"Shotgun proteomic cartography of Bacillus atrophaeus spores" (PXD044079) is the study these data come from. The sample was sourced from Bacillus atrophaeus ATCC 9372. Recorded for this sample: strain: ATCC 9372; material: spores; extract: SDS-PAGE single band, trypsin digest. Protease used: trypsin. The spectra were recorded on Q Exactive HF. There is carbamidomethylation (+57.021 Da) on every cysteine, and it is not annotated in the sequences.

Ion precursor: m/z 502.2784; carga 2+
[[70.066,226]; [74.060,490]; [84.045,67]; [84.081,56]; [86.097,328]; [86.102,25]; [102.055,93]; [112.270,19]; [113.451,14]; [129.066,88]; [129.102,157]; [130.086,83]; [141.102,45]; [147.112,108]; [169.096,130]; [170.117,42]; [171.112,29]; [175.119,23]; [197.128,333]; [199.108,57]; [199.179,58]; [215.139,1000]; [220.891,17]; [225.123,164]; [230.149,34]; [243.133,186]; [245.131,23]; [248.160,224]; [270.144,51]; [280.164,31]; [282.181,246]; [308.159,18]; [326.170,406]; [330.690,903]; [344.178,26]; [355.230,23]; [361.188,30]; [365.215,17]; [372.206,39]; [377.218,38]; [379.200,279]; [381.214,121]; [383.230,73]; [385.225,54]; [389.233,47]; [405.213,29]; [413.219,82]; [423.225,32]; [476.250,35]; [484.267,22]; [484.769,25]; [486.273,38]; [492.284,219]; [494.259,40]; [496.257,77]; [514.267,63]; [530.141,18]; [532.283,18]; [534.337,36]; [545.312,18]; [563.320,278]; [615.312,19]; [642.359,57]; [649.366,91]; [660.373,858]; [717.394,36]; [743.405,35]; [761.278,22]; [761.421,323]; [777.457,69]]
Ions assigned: 70.066 = imm. P, 74.060 = imm. T, 84.045 = imm. E-H2O, 84.081 = imm. K-NH3, 86.097 = imm. L/I, 102.055 = a1+, 129.102 = y1-H2O+, 130.086 = y1-NH3+, 141.102 = internal-PA-CO, 147.112 = y1+, 169.096 = internal-PA, 171.112 = internal-TP-CO, 199.108 = internal-TP, 215.139 = a2+, 225.123 = b2-H2O+, 230.149 = y2-H2O+, 243.133 = b2+, 245.131 = internal-LM, 248.160 = y2+, 270.144 = internal-TPA, 282.181 = internal-PAL, 326.170 = b3-H2O+, 330.690 = y6++, 344.178 = b3+, 361.188 = y3-H2O+, 372.206 = y7-H2O++, 379.200 = y3+, 381.214 = y7++, 383.230 = internal-ITPA, 413.219 = internal-PALM, 423.225 = b4-H2O+, 492.284 = y4+, 494.259 = b5-H2O+, 514.267 = internal-PALMT, 545.312 = y5-H2O+, 563.320 = y5+, 642.359 = y6-H2O+, 660.373 = y6+, 743.405 = y7-H2O+, 761.421 = y7+
Match: EITPALMTK
Confidence: almost certain, 99%
Mods: none
Elemental formula: C44H78N10O14S
Calculated monoisotopic mass: 1002.5420 Da
Intensity explained: 85%
From protein: Large ribosomal subunit protein uL5 (rplE, A0ABM5M3M0)
Taxon: Bacillus atrophaeus
Measured neutral mass: 1002.542 Da
Residues whose order the peaks leave open: E1-I2